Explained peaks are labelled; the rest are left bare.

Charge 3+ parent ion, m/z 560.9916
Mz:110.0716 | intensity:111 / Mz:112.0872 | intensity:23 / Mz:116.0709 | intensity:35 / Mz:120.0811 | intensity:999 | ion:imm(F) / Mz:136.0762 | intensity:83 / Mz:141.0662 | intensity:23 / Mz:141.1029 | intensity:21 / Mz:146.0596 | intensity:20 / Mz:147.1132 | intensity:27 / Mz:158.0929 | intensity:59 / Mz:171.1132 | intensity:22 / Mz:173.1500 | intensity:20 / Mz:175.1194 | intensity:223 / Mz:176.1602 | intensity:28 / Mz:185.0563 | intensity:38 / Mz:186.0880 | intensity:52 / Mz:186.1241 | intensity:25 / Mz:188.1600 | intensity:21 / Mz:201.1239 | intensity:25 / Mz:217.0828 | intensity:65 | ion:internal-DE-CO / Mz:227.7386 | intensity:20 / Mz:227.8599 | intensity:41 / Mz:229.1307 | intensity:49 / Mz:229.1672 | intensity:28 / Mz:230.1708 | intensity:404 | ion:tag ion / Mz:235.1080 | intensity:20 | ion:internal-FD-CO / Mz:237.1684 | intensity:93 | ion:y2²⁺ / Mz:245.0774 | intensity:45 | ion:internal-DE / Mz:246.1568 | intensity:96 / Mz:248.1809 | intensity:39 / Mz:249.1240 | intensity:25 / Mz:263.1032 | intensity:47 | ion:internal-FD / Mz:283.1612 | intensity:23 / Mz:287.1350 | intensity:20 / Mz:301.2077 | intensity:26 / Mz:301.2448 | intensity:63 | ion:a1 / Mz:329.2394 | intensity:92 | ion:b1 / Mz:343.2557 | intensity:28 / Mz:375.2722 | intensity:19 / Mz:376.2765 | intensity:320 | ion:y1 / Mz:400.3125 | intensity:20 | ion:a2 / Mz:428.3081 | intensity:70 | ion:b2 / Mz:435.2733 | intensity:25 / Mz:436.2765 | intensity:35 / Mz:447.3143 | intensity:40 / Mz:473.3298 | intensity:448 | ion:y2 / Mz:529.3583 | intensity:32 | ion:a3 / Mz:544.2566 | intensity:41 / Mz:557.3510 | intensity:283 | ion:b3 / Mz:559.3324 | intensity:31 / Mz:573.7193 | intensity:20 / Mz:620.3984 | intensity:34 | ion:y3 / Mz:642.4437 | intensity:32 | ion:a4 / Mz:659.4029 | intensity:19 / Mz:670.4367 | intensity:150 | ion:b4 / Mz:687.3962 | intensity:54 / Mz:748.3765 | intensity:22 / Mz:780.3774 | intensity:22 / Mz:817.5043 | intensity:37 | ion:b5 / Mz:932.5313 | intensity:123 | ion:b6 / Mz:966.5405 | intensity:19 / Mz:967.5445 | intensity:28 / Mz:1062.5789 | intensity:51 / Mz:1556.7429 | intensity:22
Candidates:
  [TMT6plex]-VVELFDEFPK[TMT6plex] (99%)
Modifications: a TMT 6/10/11-plex tag on the N-terminus and a TMT 6/10/11-plex tag on K10 | Formula: C75[13C]8H127N13[15N]2O21 | Monoisotopic mass: 1679.9540 Da | Share of listed intensity explained: 67% | Protein: Large ribosomal subunit protein uL10 (RpLP0, P19889) | Species: Drosophila melanogaster | Order not fixed by the main ion series: none

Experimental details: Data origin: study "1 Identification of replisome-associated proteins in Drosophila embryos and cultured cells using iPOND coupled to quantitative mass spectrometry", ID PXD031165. In terms of species, the sample is from Drosophila melanogaster. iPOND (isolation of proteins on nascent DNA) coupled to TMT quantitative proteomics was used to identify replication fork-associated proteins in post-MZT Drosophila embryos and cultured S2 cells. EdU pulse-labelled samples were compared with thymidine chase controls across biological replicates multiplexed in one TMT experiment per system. The sample: extract: iPOND streptavidin pull-down of EdU-labelled nascent chromatin; multiplexed conditions: EdU pulse and thymidine chase replicates. The protein sample was treated with trypsin for digestion. The peptide ions were fragmented by HCD.